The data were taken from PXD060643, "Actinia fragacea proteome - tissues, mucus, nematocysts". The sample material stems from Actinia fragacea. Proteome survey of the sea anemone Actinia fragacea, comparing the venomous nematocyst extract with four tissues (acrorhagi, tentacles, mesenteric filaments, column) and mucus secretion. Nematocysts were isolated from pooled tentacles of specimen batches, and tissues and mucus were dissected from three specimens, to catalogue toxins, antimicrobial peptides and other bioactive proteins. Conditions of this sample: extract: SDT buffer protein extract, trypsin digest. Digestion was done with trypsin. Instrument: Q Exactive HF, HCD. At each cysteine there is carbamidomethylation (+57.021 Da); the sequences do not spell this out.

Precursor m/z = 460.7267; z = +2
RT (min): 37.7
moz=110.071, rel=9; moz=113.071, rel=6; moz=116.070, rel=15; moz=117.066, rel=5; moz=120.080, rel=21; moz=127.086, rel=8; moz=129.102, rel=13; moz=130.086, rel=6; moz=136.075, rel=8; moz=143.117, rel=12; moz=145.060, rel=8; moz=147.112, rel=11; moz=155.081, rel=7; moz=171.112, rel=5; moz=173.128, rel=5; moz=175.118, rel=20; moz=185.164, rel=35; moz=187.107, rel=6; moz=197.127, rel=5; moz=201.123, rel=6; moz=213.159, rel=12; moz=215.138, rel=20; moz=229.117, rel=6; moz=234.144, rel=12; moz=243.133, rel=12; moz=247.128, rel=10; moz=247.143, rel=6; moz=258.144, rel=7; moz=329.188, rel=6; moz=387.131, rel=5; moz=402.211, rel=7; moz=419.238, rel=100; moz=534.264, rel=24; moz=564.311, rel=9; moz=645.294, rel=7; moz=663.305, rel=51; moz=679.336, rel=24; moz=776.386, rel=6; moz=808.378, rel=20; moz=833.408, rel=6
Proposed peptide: SGIEDPFR
Probability correct: 99%
Mods: none
Elemental formula: C40H61N11O14
Calculated monoisotopic mass: 919.4399 Da
Intensity explained: 56%
Bonds covered: 6 of 7
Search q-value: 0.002
Protein match: Cytochrome c oxidase subunit 5B, mitochondrial-like (LOC116293576, A0A6P8HW62)
Protein positions: 64-71
Stretches of unproven order: P6-F7
Fragment ions: 419.238 [y3], 663.305 [y5], 534.264 [y4], 120.080 [imm. F], 175.118 [y1], 215.138 [internal-IE-CO], 143.117 [internal-GI-CO], 243.133 [internal-IE], 145.060 [b2], 645.294 [y5-H2O], 258.144 [b3], 402.211 [y3-NH3], 833.408 [y7], 776.386 [y6], 117.066 [a2], 171.112 [internal-GI]